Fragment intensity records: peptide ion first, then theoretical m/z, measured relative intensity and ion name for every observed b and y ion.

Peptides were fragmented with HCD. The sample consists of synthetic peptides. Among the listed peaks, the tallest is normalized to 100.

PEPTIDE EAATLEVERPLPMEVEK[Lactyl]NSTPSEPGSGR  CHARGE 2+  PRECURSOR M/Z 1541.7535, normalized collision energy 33
175.119 , 14 "y1"
373.172 , 10 "b4"
473.247 , 100 "y5"
786.374 , 34 "y8"
999.511 , 14 "b9"
1120.552 , 32 "y20++"
1234.608 , 12 "y22++"
1288.613 , 16 "y12"
1477.232 , 11 "y27++"
1516.724 , 8 "y14"
1566.783 , 9 "b14"

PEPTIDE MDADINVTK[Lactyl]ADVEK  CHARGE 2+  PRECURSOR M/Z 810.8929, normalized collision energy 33
147.113 , 100 "y1"
247.075 , 36 "b2"
433.139 , 53 "b4"
490.251 , 21 "y4"
561.288 , 27 "y5"
761.404 , 18 "y6"
862.452 , 29 "y7"
961.520 , 51 "y8"

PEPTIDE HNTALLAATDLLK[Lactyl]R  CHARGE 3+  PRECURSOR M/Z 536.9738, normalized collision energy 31
175.119 , 14 "y1"
212.601 , 1 "b4++"
252.109 , 5 "b2"
301.205 , 1 "y4++"
325.685 , 1 "b6++"
358.719 , 1 "y5++"
361.203 , 3 "b7++"
375.235 , 8 "y2"
396.722 , 1 "b8++"
424.194 , 4 "b4"
447.246 , 3 "b9++"
488.319 , 11 "y3"
504.759 , 1 "b10++"
536.822 , 17 "y9++"
537.278 , 100 "b5"
601.403 , 7 "y4"
650.362 , 14 "b6"
716.430 , 11 "y5"
717.901 , 1 "b13++"
721.399 , 6 "b7"
792.436 , 3 "b8"
817.478 , 13 "y6"
888.515 , 6 "y7"
959.552 , 5 "y8"
1008.511 , 1 "b10"

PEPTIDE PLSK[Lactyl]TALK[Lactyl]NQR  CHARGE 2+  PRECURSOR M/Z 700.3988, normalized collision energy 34
175.119 , 35 "y1"
211.144 , 29 "b2"
298.176 , 15 "b3"
303.178 , 4 "y2"
417.220 , 15 "y3"
498.292 , 9 "b4"
595.330 , 1 "y9++"
599.340 , 2 "b5"
617.337 , 19 "y4"
651.872 , 2 "y10++"
670.377 , 3 "b6"
730.421 , 26 "y5"
801.458 , 41 "y6"
902.505 , 74 "y7"
1102.621 , 26 "y8"
1189.654 , 100 "y9"
1302.738 , 21 "y10"

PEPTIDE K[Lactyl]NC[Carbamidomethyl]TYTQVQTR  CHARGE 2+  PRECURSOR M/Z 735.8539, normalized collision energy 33
175.119 , 19 "y1"
276.167 , 23 "y2"
315.166 , 80 "b2"
404.225 , 49 "y3"
503.294 , 39 "y4"
598.274 , 2 "b9++"
631.352 , 43 "y5"
732.400 , 100 "y6"
895.463 , 99 "y7"
996.511 , 99 "y8"
1195.541 , 6 "b9"